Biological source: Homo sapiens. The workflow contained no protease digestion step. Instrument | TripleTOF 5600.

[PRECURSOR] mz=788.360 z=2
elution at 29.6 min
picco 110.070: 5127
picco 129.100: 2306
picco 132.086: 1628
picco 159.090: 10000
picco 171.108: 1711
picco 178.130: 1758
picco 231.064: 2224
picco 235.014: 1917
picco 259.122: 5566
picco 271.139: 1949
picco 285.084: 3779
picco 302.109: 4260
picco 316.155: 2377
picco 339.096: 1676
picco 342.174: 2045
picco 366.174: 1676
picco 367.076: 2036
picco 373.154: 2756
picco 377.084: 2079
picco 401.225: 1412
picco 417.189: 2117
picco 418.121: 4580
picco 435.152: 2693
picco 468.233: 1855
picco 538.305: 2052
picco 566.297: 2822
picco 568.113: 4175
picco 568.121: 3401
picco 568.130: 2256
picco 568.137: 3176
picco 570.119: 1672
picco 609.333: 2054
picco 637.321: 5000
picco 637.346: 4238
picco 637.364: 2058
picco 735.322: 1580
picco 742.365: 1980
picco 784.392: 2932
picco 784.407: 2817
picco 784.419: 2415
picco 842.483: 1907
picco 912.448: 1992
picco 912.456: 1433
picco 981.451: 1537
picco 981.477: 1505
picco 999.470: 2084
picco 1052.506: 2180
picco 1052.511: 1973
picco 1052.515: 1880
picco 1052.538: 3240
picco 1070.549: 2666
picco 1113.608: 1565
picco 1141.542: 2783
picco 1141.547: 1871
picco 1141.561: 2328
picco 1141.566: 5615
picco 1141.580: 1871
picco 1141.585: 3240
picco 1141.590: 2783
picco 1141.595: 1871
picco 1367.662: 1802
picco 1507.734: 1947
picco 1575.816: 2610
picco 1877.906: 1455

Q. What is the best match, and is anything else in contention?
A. LSDLHAFAGSAAWDD 0.99

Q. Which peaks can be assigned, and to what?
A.
mz,ion
110.070,imm(H)
159.090,imm(W)
231.064,y2-H2O
316.155,b3
366.174,internal DLH
373.154,internal AWD
435.152,y3
538.305,a5
566.297,b5
609.333,a6
637.321,b6
784.392,b7
912.456,b9
981.477,b10-H2O
999.470,b10
1052.515,b11-H2O
1070.549,b11
1141.566,b12

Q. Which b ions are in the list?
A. b3, b5, b6, b7, b9, b10, b11 and b12.

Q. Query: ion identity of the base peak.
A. Peak at m/z 159.090, assigned imm(W): the immonium ion of tryptophan.